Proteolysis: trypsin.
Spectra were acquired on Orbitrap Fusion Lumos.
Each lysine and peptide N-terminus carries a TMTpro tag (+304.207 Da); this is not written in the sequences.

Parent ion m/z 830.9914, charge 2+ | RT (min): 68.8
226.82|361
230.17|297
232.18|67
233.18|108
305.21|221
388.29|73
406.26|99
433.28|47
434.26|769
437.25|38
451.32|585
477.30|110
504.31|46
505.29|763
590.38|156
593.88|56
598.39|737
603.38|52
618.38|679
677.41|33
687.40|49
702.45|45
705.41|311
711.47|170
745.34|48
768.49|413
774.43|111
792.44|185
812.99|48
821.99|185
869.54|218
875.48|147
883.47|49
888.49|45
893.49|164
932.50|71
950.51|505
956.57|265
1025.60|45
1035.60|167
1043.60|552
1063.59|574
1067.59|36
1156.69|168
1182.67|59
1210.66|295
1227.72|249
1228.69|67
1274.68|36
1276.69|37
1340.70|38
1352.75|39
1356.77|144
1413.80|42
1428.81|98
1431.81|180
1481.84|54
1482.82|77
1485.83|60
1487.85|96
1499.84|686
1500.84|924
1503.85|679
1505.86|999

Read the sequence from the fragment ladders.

The neutral mass calculated from the precursor m/z 830.9914 and charge 2+ is 1659.968 Da.

The y-ion series, read from the C-terminus, with a start of 19.018 (water plus a proton):
y1 451.32: +432.30 = K(+304.21)
y2 598.39: +147.07 = F
y3 711.47: +113.08 = L/I
y4 768.49: +57.02 = G
y5 869.54: +101.05 = T
y6 956.57: +87.03 = S
y7 1043.60: +87.03 = S
y8 1156.69: +113.09 = L/I
y9 1227.72: +71.03 = A
Subtracting the last y ion from MH+: 433.26 = E with the terminal +304.21

b series read N-terminus first; origin at a proton (1.007):
b1 434.26: +433.25 = E with the terminal +304.21
b2 505.29: +71.03 = A
b3 618.38: +113.09 = L/I
b4 705.41: +87.03 = S
b5 792.44: +87.03 = S
b6 893.49: +101.05 = T
b7 950.51: +57.02 = G
b8 1063.59: +113.08 = L/I
b9 1210.66: +147.07 = F
Subtract the last b ion from the whole peptide (MH+, less water): 432.30 = K(+304.21)

Answer: the peptide is EAISSTGIFK, with calculated mass 1659.969 Da. These steps cannot tell L from I.

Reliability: 99%
Annotated peaks:
- 305.21: intact tag
- 406.26: a1
- 434.26: b1
- 451.32: y1
- 477.30: a2
- 505.29: b2
- 590.38: a3
- 598.39: y2
- 618.38: b3
- 677.41: a4
- 687.40: b4-H2O
- 705.41: b4
- 711.47: y3
- 768.49: y4
- 774.43: b5-H2O
- 792.44: b5
- 821.99: precursor-H2O^2+
- 869.54: y5
- 875.48: b6-H2O
- 893.49: b6
- 932.50: b7-H2O
- 950.51: b7
- 956.57: y6
- 1025.60: y7-H2O
- 1035.60: a8
- 1043.60: y7
- 1063.59: b8
- 1156.69: y8
- 1182.67: a9
- 1210.66: b9
- 1227.72: y9